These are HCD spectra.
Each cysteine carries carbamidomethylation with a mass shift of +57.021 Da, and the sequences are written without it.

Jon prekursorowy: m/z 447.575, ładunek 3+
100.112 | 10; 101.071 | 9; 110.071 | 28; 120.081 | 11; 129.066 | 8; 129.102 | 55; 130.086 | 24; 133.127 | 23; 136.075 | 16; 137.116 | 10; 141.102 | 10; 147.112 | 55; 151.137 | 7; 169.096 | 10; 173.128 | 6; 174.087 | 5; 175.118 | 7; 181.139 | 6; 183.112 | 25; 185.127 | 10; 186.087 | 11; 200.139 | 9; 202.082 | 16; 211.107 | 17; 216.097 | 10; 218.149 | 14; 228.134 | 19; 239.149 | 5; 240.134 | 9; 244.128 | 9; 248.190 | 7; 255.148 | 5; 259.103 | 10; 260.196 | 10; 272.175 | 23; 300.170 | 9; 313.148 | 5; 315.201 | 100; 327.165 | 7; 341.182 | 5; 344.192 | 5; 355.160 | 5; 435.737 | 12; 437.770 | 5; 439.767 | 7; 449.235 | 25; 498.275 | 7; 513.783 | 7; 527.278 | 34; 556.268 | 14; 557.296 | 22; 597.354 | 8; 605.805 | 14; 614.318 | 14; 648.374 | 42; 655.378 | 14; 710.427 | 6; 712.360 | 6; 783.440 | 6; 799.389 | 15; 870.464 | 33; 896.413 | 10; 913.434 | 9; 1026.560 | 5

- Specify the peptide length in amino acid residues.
  13 amino acid residues.

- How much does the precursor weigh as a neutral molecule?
  The calculation (m/z − 1.00728) × 3 returns 1339.703 Da.

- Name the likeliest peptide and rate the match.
  LNSGVSQKPDPAK - 0.99

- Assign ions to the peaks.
  y3 315.201; y1 147.112; y1-H2O 129.102; y5 527.278; y8 870.464; y1-NH3 130.086; y11++ 557.296; b2 228.134; b2-NH3 211.107; NS internal 202.082; y12++ 614.318; y12-NH3++ 605.805; y2 218.149; y6 655.378; y8++ 435.737; SQ internal 216.097; PA-CO internal 141.102; NSG internal 259.103; PA internal 169.096; a2 200.139; imm Q 101.071; SGV internal 244.128; y10++ 513.783; y7 783.440; b4-NH3 355.160; KPD internal 341.182; y10 1026.560; NS-CO internal 174.087; SQK internal 344.192

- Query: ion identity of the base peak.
  m/z 315.201: y3, the last 3 residues (PAK), charge 1+.

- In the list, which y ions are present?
  y1, y2, y3, y5, y6, y7, y8, y10, y11 and y12.

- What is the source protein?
  DNA topoisomerase 2-alpha (TOP2A, P11388), residues 1447 to 1459.